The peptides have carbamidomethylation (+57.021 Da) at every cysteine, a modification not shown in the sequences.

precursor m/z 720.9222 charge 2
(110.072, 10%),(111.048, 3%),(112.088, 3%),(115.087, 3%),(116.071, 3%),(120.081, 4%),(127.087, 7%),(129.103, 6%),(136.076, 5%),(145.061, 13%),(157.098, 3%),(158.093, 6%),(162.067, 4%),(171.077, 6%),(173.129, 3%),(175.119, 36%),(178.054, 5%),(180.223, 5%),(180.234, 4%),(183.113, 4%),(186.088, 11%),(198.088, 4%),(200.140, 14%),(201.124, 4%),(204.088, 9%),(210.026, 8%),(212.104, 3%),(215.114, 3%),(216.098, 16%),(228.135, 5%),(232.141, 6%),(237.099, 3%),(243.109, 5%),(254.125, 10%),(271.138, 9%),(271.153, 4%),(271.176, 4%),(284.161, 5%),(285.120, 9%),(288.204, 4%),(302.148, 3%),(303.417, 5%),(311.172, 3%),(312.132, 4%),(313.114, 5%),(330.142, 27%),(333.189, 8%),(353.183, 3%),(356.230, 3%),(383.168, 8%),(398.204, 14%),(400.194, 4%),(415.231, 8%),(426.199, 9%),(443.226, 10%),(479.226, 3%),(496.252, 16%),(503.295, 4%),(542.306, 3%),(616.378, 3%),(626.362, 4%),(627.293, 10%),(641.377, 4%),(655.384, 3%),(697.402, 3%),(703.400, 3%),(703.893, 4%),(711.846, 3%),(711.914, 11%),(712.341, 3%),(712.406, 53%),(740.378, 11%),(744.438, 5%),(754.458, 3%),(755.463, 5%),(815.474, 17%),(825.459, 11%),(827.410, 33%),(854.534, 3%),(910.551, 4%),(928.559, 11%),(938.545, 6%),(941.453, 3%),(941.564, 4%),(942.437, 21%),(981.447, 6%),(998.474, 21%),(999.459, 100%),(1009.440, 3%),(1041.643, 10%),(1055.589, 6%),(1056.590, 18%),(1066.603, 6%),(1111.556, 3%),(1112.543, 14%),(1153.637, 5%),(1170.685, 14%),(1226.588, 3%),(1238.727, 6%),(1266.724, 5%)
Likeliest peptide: NRELLAQIQSIR (confidence 99%)
PTMs: none
Molecular formula: C61H109N21O19
Theoretical neutral mass: 1439.8209 Da
Precursor error: +6.2 ppm
Protein: LysM domain-containing protein (NITINOP_2059, A0A0S4KRR2)
Observed mass: 1439.830 Da
Peaks accounted for:
712.406 precursor-NH3++
175.119 y1
815.474 y7
496.252 b4-NH3
1170.685 y10
928.559 y8
711.914 precursor-H2O++
825.459 b7
254.125 b2-NH3
1041.643 y9
383.168 b3-NH3
1238.727 a11
1066.603 b9
938.545 b8
158.093 y1-NH3
1153.637 b10
1266.724 b11
744.438 y6
271.153 b2
626.362 b5
503.295 y4
271.176 y2-NH3
288.204 y2
910.551 y8-H2O
400.194 b3
616.378 y5
697.402 b6
112.088 imm(R-NH3)
655.384 y11-NH3++

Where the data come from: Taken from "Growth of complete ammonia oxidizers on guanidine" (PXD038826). The sample under study is from Candidatus Nitrospira inopinata. Peptides were generated by digestion with trypsin. Instrument used: Q Exactive HF. Fragmentation used: HCD.